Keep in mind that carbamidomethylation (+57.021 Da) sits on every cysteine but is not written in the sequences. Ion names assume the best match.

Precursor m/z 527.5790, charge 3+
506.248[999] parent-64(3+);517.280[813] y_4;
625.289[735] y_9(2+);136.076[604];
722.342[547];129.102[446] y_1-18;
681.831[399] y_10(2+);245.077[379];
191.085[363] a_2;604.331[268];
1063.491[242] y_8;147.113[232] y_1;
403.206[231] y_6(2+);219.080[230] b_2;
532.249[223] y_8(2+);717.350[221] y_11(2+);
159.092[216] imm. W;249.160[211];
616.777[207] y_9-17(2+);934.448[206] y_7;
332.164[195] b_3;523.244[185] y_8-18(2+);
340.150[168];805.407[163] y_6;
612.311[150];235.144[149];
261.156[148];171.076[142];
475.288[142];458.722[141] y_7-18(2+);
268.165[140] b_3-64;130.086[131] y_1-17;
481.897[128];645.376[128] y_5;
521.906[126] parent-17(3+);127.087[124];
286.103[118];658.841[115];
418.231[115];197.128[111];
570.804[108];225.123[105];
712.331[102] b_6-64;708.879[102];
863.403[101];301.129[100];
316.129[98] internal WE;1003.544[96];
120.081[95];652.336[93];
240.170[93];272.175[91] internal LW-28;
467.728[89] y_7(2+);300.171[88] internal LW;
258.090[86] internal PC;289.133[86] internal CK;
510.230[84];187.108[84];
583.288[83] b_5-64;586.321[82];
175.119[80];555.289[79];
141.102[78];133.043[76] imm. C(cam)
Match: M[Oxidation]ALWEECKPCLK
Reliability: very strong, 99%
Next best: none close
Modifications: oxidation on M1
Elemental formula: C68H109N17O20S3
Monoisotopic mass: 1579.7197 Da
Error: -2.9 ppm
Source protein: Clusterin (CLU, P10909)
Taxon: Homo sapiens
Observed mass: 1579.715 Da
Specificity: one end was not made by the enzyme
Residues the ladder does not order: P9-L11

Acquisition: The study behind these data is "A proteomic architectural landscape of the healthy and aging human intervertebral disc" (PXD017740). The sample material stems from Homo sapiens. Spatial proteomics of human lumbar intervertebral discs from a young and an aged cadaver, sampling 11 locations (outer and inner annulus fibrosus, nucleus pulposus and transition zone) across three disc levels to build a reference proteome and describe age-related changes. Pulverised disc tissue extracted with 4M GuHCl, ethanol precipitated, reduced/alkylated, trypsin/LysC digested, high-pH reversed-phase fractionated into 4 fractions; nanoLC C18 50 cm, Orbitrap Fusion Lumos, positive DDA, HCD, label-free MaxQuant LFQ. Experimental condition: material: intervertebral disc; extract: 4M guanidine hydrochloride extract, tryptic peptides; fraction: high pH reversed-phase fraction 2. The enzyme used for digestion was trypsin. The peptide ions were fragmented by HCD; the mass spectrometer was Orbitrap Fusion Lumos.